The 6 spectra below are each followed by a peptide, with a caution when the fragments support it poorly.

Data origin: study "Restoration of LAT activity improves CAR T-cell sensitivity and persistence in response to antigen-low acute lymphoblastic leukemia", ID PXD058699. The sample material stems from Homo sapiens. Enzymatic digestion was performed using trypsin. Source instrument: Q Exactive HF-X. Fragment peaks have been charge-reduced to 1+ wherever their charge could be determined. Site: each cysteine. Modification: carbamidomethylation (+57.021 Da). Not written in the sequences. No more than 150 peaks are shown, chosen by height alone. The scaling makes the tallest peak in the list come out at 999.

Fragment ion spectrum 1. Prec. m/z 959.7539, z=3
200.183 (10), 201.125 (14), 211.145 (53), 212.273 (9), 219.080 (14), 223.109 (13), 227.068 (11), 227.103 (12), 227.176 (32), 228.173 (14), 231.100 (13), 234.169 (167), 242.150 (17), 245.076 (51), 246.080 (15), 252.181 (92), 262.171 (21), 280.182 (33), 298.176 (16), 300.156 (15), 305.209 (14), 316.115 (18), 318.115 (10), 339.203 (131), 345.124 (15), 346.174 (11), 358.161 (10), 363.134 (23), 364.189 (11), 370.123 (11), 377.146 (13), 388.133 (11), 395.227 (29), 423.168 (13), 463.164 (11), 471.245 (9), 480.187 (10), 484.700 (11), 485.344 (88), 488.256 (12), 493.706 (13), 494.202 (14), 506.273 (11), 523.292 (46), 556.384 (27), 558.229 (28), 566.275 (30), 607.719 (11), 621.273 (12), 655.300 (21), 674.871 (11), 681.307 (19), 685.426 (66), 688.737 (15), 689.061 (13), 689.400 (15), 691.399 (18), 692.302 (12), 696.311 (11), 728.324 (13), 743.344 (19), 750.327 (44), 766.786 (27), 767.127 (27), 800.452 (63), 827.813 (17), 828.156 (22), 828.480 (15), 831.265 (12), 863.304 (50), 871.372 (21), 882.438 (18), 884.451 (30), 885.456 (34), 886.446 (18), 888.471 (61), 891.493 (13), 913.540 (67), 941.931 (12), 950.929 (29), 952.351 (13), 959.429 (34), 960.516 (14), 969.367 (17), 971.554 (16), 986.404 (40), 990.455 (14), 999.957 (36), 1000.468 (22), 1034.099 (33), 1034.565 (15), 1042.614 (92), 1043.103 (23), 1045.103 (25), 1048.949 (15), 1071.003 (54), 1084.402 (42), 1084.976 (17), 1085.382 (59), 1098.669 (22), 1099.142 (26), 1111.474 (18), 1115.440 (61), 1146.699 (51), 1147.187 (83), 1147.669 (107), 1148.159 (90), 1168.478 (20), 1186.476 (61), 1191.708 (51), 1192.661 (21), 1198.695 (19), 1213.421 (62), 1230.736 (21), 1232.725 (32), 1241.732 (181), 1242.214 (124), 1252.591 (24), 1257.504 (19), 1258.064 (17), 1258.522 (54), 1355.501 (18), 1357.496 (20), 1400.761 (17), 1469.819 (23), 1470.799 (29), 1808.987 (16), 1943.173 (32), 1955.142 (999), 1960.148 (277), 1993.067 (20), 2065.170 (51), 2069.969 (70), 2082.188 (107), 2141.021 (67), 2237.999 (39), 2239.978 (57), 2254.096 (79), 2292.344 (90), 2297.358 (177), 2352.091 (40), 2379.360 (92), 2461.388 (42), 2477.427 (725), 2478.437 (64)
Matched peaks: 280.182 = y2 +EK(+4.03), 566.275 = y5 +NGD, 681.307 = y6 +D, 1048.949 = y18++, 2352.091 = y21 +LAA, 1258.064 = y22++ +Y, 363.134 = b4, 262.171 = y2-H2O, 750.327 = y7-H3PO4, 831.265 = y7-NH3, 882.438 = y8-H3PO4, 999.957 = y18-H3PO4++, 2069.969 = y19-H3PO4, 2141.021 = y20-H3PO4, 1071.003 = y20-H3PO4++, 1111.474 = y20-NH3++, 2254.096 = y21-H3PO4, 1252.591 = y23-H3PO4++, 345.124 = b4-H2O, 621.273 = b6-H2O, 692.302 = b7-H2O
Possible peptides:
#1 GSMSYLAAVEEEVEESSVK(+4.03)S(+79.97)DNGDEK(+4.03): 70%
#2 GSMSYLAAVEEEVEES(+79.97)SVK(+4.03)SDNGDEK(+4.03): 10%
#3 GSMSYLAAVEEEVEESS(+79.97)VK(+4.03)SDNGDEK(+4.03): 5%
The fragments leave the site open.
Observed mass: 2876.240 Da

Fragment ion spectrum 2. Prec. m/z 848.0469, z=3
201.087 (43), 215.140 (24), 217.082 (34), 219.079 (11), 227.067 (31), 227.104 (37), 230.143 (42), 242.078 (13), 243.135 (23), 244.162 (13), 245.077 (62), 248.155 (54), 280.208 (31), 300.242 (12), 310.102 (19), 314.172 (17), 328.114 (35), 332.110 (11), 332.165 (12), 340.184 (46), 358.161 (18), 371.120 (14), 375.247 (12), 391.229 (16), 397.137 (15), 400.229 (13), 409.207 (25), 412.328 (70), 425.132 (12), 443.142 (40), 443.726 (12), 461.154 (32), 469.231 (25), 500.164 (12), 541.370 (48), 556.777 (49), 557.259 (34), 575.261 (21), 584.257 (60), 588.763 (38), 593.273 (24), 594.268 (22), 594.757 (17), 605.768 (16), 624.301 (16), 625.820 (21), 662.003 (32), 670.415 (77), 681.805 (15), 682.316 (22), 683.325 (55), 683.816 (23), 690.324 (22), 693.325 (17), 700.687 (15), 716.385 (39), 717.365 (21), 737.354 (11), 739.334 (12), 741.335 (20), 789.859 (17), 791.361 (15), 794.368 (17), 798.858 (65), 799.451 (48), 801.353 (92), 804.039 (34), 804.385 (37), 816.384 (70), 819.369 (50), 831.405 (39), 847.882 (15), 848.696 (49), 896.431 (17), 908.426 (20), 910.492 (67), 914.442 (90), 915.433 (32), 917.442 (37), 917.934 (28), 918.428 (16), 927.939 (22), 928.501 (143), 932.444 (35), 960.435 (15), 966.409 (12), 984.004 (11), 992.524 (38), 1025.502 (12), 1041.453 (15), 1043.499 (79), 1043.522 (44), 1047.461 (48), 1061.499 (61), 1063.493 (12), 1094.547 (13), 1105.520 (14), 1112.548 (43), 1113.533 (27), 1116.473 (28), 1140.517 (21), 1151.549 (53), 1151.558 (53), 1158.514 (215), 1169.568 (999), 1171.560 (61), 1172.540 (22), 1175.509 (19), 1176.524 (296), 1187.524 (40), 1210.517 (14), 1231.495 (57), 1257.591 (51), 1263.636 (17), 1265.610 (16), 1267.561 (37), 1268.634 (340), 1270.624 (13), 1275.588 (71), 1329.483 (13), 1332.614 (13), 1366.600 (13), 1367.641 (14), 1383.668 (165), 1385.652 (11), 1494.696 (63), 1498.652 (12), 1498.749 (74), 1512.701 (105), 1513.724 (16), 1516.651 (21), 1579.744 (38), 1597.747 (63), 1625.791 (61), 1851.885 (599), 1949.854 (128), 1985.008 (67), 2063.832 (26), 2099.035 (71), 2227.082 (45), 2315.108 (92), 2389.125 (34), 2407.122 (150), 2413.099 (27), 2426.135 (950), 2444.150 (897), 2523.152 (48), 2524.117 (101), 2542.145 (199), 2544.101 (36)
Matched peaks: no ion series assigned
Possible peptides: unknown
Observed mass: 2541.119 Da

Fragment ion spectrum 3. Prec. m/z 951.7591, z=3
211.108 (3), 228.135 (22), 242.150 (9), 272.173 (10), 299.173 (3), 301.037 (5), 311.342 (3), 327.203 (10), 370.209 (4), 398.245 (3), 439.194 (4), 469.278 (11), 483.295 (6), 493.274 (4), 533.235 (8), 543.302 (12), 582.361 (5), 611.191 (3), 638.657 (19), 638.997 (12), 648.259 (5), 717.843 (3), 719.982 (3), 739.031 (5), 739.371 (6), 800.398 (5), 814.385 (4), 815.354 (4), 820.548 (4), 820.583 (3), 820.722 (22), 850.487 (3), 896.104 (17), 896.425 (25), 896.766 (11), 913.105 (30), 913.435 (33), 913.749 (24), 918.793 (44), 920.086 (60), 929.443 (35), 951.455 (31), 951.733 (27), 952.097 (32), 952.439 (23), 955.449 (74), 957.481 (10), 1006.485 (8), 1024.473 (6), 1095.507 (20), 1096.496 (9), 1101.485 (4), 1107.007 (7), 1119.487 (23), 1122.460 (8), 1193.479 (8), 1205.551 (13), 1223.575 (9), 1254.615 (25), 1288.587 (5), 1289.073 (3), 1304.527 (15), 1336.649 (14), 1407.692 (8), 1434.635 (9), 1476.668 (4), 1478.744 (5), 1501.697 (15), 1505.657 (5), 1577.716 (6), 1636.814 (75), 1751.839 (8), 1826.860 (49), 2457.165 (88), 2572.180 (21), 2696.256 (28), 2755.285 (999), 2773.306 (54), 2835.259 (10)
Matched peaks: 543.302 = y4, 800.398 = y6 +QE, 929.443 = y7 +E, 1254.615 = y10 +PLD, 1636.814 = y13 +YGR(+6.02), 1751.839 = y14 +D, 957.481 = y15++ +R(+6.02), 1006.485 = y16-NH3++, 1119.487 = b9-H3PO4, 1501.697 = b12-H3PO4, 1826.860 = b15-H3PO4, 1107.007 = b18-H3PO4++
Possible peptides:
#1 S(+79.97)LDNEWDR(+6.02)DYGR(+6.02)PLDEQESQFR(+6.02): 60%
#2 anything else: 40%
Observed mass: 2852.255 Da

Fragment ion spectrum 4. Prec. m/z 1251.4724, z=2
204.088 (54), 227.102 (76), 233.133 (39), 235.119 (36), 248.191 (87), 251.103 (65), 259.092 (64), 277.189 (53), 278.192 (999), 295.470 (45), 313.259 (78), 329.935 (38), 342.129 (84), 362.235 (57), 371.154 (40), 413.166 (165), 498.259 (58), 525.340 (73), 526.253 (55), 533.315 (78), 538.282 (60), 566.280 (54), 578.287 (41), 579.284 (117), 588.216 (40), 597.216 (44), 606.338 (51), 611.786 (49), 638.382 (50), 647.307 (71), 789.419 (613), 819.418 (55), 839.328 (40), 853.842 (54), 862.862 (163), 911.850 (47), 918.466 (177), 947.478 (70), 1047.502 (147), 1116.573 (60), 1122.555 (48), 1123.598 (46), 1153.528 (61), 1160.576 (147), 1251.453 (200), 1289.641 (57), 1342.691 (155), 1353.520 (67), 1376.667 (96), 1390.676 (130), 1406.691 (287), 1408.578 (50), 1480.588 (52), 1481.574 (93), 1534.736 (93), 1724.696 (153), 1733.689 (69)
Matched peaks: 278.192 = y2 +PR(+6.02), 579.284 = y5 +GED, 789.419 = y7 +PL, 918.466 = y8 +E, 1047.502 = y9 +E, 1160.576 = y10 +L, 1289.641 = y11 +E, 1376.667 = y12 +S, 1534.736 = y14 +GT, 588.216 = b6-H3PO4, 227.102 = EP internal, 259.092 = EE internal, 342.129 = EDP internal
Possible peptides:
#1 GSVS(+79.97)DCS(+79.97)DGTSELEEPLGEDPR(+6.02): 40%
#2 GS(+79.97)VSDCS(+79.97)DGTSELEEPLGEDPR(+6.02): 25%
#3 GS(+79.97)VS(+79.97)DCSDGTSELEEPLGEDPR(+6.02): 20%
#4 anything else: 15%
The fragments leave the site open.
Observed mass: 2500.930 Da

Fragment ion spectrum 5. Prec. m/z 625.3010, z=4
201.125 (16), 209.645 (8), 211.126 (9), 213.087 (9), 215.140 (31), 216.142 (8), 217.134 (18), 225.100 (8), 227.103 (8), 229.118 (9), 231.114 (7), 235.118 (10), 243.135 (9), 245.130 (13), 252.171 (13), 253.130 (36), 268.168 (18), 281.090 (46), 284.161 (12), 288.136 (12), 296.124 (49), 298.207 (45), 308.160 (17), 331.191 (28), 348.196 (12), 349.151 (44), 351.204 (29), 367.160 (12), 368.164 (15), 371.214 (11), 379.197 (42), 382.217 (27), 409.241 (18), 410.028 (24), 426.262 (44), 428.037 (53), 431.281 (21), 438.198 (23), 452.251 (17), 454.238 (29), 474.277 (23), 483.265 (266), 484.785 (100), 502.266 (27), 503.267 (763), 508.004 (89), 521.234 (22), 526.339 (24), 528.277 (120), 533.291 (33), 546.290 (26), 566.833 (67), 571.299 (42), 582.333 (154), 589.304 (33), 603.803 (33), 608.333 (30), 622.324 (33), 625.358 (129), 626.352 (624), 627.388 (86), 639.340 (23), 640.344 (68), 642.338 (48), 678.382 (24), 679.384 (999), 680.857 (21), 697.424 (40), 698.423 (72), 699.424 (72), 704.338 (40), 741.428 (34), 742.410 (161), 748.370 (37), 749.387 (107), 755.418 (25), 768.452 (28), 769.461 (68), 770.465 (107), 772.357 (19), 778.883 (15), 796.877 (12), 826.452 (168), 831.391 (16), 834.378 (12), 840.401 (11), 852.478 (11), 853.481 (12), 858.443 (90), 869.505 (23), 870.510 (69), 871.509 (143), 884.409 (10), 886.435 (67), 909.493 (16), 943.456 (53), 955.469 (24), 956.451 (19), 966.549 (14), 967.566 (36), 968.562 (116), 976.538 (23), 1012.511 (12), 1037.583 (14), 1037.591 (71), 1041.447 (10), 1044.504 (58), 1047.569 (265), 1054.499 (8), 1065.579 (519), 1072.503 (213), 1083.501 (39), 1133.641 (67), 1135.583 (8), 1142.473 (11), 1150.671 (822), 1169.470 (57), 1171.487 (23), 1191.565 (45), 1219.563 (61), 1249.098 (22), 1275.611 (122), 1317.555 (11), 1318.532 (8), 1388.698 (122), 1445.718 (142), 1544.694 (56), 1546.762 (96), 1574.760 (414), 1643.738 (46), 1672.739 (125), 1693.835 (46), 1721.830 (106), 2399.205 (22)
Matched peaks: 268.168 = y2 +SR(+6.02), 382.217 = y3 +N, 483.265 = y4 +T, 582.333 = y5 +V, 679.384 = y6 +P, 826.452 = y7 +F, 1012.511 = y9 +GE, 503.267 = b5, 976.538 = b9, 546.290 = b10++ +D, 603.803 = b11++ +D, 772.357 = b14++ +S(+79.97)LG, 1672.739 = b15 +E, 331.191 = y6-H2O++, 371.214 = b4-NH3, 243.135 = b5-H2O++, 1275.611 = b12-H3PO4, 1388.698 = b13-H3PO4, 1445.718 = b14-H3PO4, 1574.760 = b15-H3PO4, 1721.830 = b16-H3PO4, 474.277 = DPR(+6.02)V internal, 589.304 = PR(+6.02)VDD internal, 704.338 = PR(+6.02)VDDD internal
Possible peptides:
#1 R(+6.02)GAPDPR(+6.02)VDDDS(+79.97)LGEFPVTNSR(+6.02): 99%
Mods: a heavy SILAC label on R1, a heavy SILAC label on R7, phosphorylation on S12 and a heavy SILAC label on R22; Calculated monoisotopic mass: 2497.1733 Da; Share of listed intensity explained: 36%; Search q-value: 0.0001; Observed mass: 2497.175 Da

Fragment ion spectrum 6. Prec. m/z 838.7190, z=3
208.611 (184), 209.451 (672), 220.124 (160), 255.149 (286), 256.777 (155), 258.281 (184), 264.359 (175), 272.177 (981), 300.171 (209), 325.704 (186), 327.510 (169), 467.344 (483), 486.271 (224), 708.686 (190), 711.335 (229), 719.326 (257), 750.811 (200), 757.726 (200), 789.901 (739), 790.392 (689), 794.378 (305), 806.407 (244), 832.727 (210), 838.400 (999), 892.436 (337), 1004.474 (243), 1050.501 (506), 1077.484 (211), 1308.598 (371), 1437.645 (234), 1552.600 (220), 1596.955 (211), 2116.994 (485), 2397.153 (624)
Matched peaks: 467.344 = y4, 300.171 = b2 +WL, 892.436 = b8, 1308.598 = b12, 1437.645 = b13 +E, 719.326 = b13++, 2116.994 = y21-H3PO4, 1004.474 = b9-NH3, 272.177 = a2, 832.727 = precursor-H2O+++
Possible peptides:
#1 WLNSGR(+6.02)GDEASEEGQNGSS(+79.97)PK(+4.03)SK(+4.03): 50%
#2 WLNSGR(+6.02)GDEASEEGQNGS(+79.97)SPK(+4.03)SK(+4.03): 5%
#3 anything else: 45%
The fragments leave the site open.
Observed mass: 2513.135 Da